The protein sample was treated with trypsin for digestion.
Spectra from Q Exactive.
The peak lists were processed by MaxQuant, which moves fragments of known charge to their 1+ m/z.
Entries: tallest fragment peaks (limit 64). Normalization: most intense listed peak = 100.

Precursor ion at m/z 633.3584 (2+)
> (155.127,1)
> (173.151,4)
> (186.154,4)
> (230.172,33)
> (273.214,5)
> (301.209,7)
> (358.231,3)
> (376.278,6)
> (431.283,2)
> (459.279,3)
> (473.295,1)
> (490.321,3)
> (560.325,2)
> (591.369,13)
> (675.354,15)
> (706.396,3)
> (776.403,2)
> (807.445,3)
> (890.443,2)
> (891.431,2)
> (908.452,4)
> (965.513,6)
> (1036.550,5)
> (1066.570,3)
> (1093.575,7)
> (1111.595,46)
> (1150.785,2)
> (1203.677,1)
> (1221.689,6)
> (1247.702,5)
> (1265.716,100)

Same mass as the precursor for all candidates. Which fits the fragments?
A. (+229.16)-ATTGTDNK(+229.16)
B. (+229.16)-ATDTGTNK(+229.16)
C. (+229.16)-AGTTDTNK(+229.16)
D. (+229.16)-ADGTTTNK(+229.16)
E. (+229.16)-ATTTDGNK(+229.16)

C, which is (+229.16)-AGTTDTNK(+229.16). Matches among the b and y ions: 8 for A, 8 for B, 13 for C, 8 for D and 6 for E.

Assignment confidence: very high
Ion assignments:
230.172 cleaved tag
273.214 a1
301.209 b1
358.231 b2
376.278 y1
431.283 a3
459.279 b3
473.295 y2-NH3
490.321 y2
560.325 b4
591.369 y3
675.354 b5
706.396 y4
776.403 b6
807.445 y5
890.443 b7
965.513 y7
1265.716 prec